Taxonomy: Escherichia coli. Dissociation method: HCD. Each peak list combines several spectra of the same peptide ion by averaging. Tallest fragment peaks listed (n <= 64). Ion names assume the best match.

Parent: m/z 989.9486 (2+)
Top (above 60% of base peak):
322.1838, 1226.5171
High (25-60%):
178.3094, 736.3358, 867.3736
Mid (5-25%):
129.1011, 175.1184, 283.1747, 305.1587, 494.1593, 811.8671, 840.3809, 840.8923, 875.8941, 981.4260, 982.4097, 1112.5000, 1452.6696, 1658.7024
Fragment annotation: 175.1184 -> y1 +R; 322.1838 -> y2 +F; 736.3358 -> y6; 867.3736 -> y7 +M; 982.4097 -> y8 +D; 1226.5171 -> y10 +PF; 811.8671 -> y15²⁺; 840.3809 -> y16²⁺ +G; 875.8941 -> y17²⁺ +A; 1112.5000 -> b12; 305.1587 -> y2-NH3; 981.4260 -> precursor-NH3²⁺; 283.1747 -> internal GPK; 840.8923 -> y16²⁺ iso1
Candidate sequences:
1. NNAGGGGPKPFDMPMADFR (0.99)
Mods: none
Backbone bonds with an ion: 9 of 18
Protein's organism: Escherichia coli